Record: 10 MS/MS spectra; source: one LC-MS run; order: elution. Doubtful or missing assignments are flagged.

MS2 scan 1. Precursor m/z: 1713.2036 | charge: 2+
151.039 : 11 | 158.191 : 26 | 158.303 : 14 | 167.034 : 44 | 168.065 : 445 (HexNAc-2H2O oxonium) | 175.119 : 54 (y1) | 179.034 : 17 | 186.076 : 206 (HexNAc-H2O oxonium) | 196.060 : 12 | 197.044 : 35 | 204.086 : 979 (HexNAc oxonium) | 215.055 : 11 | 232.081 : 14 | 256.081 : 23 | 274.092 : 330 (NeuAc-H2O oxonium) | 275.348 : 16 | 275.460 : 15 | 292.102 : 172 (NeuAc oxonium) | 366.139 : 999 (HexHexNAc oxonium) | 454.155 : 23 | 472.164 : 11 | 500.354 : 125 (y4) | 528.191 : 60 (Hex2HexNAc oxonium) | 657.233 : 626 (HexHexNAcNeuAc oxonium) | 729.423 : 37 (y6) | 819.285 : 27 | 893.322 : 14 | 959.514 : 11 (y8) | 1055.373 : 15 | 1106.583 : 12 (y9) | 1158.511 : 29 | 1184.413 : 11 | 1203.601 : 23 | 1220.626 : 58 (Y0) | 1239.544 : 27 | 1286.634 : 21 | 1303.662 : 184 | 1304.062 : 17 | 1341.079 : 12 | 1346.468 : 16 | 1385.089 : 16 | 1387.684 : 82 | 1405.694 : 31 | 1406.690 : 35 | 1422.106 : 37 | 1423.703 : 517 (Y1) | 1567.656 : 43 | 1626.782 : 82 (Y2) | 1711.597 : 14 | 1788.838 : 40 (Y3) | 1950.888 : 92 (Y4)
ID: N(HexNAc4Hex5NeuAc2)FTENDLLVR [90%]
Theoretical neutral mass: 3424.3921 Da

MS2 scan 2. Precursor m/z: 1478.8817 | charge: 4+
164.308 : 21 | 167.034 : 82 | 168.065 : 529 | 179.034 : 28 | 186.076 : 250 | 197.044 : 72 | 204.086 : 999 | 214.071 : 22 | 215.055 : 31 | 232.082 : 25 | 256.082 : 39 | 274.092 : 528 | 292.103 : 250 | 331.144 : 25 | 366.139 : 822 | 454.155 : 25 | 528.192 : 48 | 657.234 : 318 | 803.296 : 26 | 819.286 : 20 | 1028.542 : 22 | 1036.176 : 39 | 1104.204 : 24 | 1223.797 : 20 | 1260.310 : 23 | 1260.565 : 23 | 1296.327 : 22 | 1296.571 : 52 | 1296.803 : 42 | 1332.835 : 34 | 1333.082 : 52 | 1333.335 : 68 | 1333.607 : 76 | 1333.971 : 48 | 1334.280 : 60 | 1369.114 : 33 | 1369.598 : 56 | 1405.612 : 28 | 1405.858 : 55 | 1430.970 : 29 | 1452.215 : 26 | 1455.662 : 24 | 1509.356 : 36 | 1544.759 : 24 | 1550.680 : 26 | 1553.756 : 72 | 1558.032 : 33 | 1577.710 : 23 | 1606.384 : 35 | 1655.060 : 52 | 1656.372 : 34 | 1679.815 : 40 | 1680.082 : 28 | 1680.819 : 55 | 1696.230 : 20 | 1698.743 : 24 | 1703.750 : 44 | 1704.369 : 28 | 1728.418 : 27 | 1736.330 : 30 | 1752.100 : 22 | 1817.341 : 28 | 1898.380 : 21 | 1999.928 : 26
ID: not identified

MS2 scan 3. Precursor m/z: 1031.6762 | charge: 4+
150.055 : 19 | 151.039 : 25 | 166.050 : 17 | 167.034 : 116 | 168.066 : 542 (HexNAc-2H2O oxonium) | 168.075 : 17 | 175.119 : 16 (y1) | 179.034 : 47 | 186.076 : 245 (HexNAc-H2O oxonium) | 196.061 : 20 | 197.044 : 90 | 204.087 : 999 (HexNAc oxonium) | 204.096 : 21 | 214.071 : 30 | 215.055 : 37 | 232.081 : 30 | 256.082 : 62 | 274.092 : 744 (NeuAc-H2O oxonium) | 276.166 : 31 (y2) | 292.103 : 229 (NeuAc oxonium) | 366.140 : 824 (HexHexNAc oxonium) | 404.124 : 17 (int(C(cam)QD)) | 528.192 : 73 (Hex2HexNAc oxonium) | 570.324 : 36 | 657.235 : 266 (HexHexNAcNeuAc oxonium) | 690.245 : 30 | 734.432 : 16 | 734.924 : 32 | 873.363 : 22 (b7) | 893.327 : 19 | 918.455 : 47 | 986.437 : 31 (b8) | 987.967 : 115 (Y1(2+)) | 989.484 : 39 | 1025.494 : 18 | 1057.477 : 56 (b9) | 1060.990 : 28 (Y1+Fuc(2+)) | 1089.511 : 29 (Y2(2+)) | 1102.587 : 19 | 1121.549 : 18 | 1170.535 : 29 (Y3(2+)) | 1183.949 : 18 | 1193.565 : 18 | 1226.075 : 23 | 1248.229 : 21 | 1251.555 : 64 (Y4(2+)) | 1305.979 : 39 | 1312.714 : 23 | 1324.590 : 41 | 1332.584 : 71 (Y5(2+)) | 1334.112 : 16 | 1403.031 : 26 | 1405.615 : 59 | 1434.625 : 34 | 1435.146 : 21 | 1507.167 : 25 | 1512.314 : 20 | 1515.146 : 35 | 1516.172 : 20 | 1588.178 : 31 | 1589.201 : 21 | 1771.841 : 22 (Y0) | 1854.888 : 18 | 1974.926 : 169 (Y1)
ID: VC(cam)QDC(cam)PLLAPLN(HexNAc4Hex5Fuc1NeuAc2)DTR with an M+1 precursor [90%]
Theoretical neutral mass: 4121.6696 Da

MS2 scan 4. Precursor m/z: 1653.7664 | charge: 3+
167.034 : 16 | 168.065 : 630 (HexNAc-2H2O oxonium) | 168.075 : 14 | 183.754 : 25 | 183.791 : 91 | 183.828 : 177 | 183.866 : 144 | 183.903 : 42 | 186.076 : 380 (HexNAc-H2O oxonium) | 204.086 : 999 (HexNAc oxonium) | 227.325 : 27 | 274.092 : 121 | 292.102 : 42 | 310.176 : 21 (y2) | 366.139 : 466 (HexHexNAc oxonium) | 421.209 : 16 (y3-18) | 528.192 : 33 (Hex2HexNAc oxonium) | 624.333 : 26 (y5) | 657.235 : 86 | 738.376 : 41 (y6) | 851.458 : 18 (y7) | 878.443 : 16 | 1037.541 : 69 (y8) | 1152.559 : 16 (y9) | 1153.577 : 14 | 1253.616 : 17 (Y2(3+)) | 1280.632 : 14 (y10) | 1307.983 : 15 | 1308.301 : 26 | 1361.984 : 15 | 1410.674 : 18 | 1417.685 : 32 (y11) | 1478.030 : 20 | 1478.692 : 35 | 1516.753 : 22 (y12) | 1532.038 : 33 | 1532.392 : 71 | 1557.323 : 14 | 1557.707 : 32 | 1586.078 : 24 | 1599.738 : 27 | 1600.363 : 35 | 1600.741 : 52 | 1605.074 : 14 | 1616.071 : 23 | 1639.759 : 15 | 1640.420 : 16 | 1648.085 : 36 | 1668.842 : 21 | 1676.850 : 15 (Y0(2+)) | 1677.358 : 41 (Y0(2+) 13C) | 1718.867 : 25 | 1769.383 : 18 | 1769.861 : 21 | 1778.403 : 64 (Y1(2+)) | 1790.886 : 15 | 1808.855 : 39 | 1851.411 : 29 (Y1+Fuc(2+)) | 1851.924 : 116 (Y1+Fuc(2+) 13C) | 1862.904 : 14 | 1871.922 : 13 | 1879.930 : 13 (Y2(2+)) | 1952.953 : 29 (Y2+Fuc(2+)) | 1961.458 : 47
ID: EEQFNSTFRVVSVLTVVHQDWLNGKEYK with an N-glycan of about 1607 Da, composition not settled [90%]

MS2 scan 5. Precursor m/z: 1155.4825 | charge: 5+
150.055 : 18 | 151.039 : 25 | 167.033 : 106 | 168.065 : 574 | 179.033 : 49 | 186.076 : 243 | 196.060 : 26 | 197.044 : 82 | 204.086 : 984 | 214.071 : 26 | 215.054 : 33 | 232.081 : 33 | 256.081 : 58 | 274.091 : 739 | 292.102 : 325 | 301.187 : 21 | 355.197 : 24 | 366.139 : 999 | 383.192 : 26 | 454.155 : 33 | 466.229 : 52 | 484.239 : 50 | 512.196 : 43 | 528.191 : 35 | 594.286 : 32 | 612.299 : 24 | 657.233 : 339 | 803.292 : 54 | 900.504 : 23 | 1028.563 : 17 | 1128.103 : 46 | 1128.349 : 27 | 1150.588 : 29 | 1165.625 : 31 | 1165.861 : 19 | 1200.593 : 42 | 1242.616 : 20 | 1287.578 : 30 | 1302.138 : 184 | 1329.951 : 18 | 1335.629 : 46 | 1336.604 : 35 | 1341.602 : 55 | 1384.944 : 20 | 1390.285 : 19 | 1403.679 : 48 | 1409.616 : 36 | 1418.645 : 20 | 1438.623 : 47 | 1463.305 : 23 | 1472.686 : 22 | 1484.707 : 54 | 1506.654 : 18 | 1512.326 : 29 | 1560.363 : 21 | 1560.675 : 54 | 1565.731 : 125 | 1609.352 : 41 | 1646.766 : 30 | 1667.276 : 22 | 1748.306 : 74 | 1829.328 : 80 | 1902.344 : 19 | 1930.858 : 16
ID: unidentified

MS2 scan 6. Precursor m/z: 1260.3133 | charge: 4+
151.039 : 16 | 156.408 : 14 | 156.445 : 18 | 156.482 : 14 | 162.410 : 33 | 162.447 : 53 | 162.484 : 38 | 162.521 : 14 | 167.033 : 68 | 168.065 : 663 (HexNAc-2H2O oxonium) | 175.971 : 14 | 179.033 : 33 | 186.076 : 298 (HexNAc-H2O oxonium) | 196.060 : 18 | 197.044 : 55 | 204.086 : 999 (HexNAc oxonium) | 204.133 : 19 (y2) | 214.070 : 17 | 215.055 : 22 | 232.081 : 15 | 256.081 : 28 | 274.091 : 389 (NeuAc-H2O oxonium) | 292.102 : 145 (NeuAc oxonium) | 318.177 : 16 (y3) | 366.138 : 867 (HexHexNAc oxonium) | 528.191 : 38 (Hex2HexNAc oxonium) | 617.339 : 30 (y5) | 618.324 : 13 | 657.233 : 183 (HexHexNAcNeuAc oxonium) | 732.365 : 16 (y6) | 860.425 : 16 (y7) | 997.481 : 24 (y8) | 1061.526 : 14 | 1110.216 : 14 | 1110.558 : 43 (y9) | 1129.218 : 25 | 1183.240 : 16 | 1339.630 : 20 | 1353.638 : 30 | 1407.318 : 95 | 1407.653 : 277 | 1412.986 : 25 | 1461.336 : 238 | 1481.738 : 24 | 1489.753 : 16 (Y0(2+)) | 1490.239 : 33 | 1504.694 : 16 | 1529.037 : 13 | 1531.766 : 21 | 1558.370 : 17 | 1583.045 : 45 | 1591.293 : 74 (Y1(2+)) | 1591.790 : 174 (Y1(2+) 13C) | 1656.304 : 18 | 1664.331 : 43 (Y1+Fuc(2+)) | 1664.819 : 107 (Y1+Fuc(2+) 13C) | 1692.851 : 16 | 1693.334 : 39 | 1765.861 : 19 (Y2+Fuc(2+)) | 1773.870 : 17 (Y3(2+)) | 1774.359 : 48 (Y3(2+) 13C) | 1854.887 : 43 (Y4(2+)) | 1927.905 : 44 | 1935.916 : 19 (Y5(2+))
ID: EEQYN(HexNAc4Hex5Fuc1NeuAc1)STYRVVSVLTVLHQDWLNGK [90%]
Theoretical neutral mass: 5037.2283 Da

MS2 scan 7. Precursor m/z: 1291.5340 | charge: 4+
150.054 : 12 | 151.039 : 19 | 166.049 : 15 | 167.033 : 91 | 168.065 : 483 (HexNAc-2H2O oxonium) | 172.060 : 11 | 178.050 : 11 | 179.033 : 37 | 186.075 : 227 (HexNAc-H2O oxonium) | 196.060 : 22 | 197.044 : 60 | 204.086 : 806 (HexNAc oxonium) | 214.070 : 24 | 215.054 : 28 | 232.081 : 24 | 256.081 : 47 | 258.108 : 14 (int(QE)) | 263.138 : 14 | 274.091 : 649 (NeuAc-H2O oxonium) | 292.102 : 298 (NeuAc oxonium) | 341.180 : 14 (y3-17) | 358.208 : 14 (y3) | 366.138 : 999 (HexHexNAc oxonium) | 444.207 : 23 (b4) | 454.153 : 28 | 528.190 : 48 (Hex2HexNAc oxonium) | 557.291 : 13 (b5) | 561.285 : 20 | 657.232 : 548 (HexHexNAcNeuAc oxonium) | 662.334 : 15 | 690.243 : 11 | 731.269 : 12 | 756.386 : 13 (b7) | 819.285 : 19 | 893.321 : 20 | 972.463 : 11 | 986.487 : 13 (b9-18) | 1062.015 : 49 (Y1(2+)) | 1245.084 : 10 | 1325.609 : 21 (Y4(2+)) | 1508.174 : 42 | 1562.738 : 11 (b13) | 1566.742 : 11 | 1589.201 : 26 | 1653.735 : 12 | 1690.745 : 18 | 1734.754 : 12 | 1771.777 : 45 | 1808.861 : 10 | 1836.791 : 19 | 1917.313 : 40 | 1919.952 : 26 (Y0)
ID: SVQEIQATFFYFTPNK carrying about 3243 Da of N-glycan of unsettled composition [90%]

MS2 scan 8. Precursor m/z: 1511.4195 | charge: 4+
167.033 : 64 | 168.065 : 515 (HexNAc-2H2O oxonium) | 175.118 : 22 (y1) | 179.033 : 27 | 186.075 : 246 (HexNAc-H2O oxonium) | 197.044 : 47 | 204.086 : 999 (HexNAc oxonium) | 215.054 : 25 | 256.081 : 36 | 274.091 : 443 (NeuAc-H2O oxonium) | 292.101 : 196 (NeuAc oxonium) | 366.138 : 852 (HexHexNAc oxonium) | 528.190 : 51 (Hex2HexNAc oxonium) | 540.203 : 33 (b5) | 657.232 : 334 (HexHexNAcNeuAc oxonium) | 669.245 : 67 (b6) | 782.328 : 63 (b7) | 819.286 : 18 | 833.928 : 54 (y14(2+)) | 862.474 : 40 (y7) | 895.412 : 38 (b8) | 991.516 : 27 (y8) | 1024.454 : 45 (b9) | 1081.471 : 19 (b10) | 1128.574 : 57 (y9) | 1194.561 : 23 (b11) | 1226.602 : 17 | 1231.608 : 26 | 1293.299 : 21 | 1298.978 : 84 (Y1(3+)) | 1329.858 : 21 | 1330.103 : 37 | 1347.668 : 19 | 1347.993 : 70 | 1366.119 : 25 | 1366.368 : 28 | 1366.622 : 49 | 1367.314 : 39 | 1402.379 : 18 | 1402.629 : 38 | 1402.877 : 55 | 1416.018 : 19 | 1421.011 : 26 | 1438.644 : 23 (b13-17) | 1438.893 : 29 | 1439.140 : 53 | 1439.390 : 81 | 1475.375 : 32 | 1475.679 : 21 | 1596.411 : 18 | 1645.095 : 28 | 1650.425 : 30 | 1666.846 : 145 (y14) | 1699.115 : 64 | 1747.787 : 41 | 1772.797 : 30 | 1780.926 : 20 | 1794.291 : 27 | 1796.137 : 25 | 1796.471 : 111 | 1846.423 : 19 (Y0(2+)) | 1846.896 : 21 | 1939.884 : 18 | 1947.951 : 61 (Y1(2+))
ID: ADTHDEILEGLNFN(HexNAc4Hex5Fuc1NeuAc2)LTEIPEAQIHEGFQELLR [90%]
Theoretical neutral mass: 6041.6469 Da

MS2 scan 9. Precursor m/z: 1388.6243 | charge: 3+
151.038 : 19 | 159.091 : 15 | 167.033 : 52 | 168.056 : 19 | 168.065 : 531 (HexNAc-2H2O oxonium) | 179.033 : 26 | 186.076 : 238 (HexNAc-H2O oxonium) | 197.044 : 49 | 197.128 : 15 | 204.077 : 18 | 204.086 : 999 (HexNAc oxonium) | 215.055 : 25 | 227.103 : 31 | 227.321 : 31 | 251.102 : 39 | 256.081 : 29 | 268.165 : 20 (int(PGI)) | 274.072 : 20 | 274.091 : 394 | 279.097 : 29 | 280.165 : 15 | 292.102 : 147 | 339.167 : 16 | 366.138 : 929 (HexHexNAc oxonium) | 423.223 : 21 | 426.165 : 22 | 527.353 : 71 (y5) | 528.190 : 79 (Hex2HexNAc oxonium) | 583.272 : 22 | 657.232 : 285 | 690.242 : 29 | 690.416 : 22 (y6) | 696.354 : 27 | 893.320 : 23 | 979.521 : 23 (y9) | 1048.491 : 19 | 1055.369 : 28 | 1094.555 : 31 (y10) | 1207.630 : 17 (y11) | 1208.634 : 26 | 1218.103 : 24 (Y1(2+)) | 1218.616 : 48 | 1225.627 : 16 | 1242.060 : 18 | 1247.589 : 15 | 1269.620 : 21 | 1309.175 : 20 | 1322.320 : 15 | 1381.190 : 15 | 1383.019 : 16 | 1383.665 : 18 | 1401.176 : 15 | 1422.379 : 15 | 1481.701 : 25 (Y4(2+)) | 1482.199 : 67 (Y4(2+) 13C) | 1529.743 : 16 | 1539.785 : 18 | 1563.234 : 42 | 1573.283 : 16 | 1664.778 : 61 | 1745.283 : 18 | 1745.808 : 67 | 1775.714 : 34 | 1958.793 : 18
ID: AFITNFSMIIDGMTYPGIIK carrying about 1931 Da of N-glycan of unsettled composition, taking the precursor as the M+1 isotope peak [90%]

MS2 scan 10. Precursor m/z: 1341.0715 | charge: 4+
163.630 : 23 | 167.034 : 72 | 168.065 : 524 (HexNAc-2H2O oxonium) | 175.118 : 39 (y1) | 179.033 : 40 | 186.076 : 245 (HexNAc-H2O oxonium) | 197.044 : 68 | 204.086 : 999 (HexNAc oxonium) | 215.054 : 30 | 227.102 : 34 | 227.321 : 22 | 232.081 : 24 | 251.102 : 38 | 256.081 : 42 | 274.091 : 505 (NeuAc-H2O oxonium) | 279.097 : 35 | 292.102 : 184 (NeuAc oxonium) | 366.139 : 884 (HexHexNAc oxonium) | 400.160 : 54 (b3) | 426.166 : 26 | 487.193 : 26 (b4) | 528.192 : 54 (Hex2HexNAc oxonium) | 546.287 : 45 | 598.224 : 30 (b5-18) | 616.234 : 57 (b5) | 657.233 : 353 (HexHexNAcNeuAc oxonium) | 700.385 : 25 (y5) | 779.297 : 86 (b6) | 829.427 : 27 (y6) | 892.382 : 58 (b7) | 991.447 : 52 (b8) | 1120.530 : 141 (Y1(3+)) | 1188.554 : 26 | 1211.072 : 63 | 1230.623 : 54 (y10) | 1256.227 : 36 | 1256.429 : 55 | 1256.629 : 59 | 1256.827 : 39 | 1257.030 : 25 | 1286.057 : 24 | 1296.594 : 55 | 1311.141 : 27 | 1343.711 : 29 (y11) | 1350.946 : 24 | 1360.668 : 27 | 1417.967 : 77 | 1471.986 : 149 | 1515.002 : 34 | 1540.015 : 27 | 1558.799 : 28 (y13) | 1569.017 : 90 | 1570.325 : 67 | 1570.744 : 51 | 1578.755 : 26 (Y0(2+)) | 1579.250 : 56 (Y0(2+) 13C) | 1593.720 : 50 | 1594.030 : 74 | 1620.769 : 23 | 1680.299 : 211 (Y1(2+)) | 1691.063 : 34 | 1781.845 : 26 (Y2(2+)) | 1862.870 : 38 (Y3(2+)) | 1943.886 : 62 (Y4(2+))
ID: DFHSEYIVSASN(HexNAc4Hex5NeuAc2)FTSQLSSQVEQFLHR [90%]
Theoretical neutral mass: 5360.2673 Da

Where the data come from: Proteins digested either in solution (ISD) or by protein aggregation capture (PAC); optional plasma pretreatments coded SMSC and RPR; LC-MS/MS proteomics. Digest: trypsin. Fragmentation method: HCD.